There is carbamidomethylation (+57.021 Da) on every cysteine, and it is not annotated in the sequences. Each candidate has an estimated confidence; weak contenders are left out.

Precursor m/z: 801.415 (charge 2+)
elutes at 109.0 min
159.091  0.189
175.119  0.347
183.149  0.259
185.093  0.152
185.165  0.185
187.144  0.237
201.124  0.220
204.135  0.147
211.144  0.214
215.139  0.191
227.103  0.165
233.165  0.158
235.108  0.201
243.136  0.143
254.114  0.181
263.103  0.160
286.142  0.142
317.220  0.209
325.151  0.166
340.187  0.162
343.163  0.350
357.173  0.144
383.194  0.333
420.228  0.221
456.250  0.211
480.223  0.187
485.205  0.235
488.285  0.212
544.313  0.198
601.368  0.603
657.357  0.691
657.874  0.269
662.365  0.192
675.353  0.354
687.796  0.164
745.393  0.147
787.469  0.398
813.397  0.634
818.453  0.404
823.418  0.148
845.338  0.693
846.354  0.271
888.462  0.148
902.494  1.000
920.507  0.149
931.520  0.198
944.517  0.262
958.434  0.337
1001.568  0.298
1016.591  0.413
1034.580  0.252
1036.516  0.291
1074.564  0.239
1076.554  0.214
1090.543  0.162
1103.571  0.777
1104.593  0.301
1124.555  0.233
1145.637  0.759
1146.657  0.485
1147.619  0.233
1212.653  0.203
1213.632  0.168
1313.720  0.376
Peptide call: SSNPLGDLGVLELCK [likely]
Measured neutral mass: 1600.815 Da
Annotated peaks: 420.228 [y3] | 657.357 [y12^2] | 662.365 [y5] | 818.453 [y7] | 931.520 [y8] | 1036.516 [b11-NH3] | 1103.571 [y10] | 1313.720 [y12]

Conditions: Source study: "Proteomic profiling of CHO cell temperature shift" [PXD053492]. Sample species: Cricetulus griseus. The protease here was trypsin. Measured on Orbitrap Eclipse (HCD).